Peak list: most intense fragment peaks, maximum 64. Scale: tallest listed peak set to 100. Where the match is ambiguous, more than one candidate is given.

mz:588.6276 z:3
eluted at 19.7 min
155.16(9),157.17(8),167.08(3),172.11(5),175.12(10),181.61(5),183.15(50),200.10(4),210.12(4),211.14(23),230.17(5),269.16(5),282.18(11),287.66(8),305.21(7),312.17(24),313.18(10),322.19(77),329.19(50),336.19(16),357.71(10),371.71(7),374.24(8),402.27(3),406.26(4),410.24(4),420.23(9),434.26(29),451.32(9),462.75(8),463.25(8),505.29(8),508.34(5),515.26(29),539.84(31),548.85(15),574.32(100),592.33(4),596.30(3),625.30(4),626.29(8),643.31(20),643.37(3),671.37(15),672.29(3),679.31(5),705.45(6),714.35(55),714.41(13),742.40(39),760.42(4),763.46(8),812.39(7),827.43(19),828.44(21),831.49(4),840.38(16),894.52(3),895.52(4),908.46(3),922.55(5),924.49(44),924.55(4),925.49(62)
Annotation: 175.12 y1 | 329.19 y3 | 515.26 y5 | 643.31 y6 | 714.35 y7 | 827.43 y8 | 924.49 y9 | 462.75 y9(2+) | 434.26 b1 | 505.29 b2 | 672.29 b3 | 840.38 b5 | 312.17 y3-NH3 | 625.30 y6-H2O | 626.29 y6-NH3 | 574.32 b3-H3PO4 | 671.37 b4-H3PO4 | 742.40 b5-H3PO4 | 406.26 a1 | 812.39 a5 | 172.11 int(AQ-CO) | 183.15 int(PL-CO) | 200.10 int(AQ) | 211.14 int(PL) | 282.18 int(APL) | 313.18 int(LAQ) | 410.24 int(PLAQ) | 596.30 int(PLAQGE) | 305.21 whole tag | 463.25 y9(2+) M+1
Candidate sequences:
1) (tmtpro)-EAS(ph)PAPLAQGEPGR, 99%
Monoisotopic mass: 1762.8576 Da
Precursor error: +1.9 ppm
Backbone bonds with an ion: 10 of 13
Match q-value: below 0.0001
Protein: PHD and RING finger domain-containing protein 1 (PHRF1, Q9P1Y6)
Protein positions: 1200-1213
Species: Homo sapiens
Measured neutral mass: 1762.861 Da

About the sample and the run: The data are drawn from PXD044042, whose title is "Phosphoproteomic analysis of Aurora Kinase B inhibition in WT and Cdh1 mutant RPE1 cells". In terms of species, the sample is from Homo sapiens. Sample details: strain: RPE1; material: cells; tmt mix: wild type and Cdh1 mutant, barasertib and untreated. The protease here was trypsin. The peptide ions were fragmented by HCD; the mass spectrometer was Orbitrap Eclipse.